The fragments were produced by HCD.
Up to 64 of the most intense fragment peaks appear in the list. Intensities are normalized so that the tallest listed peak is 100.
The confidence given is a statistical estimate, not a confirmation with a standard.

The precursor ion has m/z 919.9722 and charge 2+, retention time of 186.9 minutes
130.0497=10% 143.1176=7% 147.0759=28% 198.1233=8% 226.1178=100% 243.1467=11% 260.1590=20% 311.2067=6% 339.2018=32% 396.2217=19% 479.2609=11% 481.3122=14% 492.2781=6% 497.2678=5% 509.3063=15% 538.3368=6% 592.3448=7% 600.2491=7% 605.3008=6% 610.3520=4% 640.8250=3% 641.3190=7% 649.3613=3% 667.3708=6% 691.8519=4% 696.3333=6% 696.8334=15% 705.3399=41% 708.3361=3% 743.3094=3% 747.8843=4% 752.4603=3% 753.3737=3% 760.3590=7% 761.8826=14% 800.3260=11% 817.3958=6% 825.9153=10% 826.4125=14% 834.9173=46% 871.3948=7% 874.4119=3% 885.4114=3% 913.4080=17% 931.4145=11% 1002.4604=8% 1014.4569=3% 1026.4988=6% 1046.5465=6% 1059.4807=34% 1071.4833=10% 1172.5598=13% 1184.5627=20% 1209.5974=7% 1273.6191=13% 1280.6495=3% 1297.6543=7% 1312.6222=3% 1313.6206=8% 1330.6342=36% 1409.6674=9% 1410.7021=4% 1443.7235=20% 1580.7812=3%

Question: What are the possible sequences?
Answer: GLPQLGTLGAGNHYAEIQ
Assignment confidence: 99%

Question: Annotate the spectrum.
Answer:
internal PQ 226.1178
y16²⁺ 834.9173
y13 1330.6342
y10 1059.4807
internal LPQ 339.2018
y1 147.0759
y2 260.1590
y14 1443.7235
b4 396.2217
y8-H2O 913.4080
b5 509.3063
y16-NH3²⁺ 826.4125
a5 481.3122
y11 1172.5598
y12 1273.6191
y8 931.4145
y1-NH3 130.0497
y16-H2O²⁺ 825.9153
internal PQ-CO 198.1233
y13-NH3 1313.6206
y9 1002.4604
y6 760.3590
a2 143.1176
b5-NH3 492.2781
b7 667.3708
internal PQLGT 497.2678
internal PQLGTL 610.3520
b7-H2O 649.3613
y13-H2O 1312.6222
y7 874.4119

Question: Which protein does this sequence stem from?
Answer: RNA-splicing ligase RtcB homolog (RTCB, Q9Y3I0), residues 215 to 232.